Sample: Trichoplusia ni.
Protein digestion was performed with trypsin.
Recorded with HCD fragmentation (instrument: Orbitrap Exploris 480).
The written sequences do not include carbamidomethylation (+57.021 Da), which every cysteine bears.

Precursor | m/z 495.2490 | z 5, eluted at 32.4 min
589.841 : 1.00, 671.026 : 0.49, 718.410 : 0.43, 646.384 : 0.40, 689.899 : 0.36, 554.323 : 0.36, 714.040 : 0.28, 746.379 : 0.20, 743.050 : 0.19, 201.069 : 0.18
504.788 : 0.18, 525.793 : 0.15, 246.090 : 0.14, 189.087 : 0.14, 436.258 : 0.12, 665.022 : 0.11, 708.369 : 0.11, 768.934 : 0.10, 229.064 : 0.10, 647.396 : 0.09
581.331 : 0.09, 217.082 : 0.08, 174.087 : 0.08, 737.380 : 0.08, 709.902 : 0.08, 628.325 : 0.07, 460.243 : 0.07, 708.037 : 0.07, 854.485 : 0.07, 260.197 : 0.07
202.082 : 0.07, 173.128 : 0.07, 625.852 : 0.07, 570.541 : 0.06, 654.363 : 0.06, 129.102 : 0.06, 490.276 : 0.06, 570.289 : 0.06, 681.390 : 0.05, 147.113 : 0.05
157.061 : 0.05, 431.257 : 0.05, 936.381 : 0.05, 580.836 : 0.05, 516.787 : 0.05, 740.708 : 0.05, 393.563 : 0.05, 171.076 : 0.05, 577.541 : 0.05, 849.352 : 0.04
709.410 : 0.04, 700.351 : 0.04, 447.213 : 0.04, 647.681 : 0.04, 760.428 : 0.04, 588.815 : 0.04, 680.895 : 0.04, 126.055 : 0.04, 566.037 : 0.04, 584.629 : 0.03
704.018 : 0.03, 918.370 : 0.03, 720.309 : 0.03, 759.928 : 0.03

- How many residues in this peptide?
  The peptide is 22 residues long.

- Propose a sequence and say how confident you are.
  MNSEARSCTGSLAVHPRSRDIK
Assignment confidence: near certain, 99%

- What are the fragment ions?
  - y_1-H2O, 129.10
- y_1, 147.11
- int(NS-CO), 174.09
- int(SE-CO), 189.09
- int(NS), 202.08
- int(SE), 217.08
- b_2-NH3, 229.06
- b_2, 246.09
- y_2, 260.20
- y_10+++, 393.56
- y_11+++, 431.26
- y_7++, 436.26
- y_8++, 504.79
- y_9++, 554.32
- y_10-H2O++, 580.84
- y_10-NH3++, 581.33
- y_10++, 589.84
- y_11++, 646.38
- y_18+++, 671.03
- y_12-H2O++, 680.90
- y_12-NH3++, 681.39
- y_12++, 689.90
- y_13-H2O++, 709.41
- y_13-NH3++, 709.90
- y_19+++, 714.04
- y_13++, 718.41
- y_20+++, 743.05
- y_14-H2O++, 759.93
- y_14-H2O++ 13C, 760.43
- y_14++, 768.93
- y_7-NH3, 854.49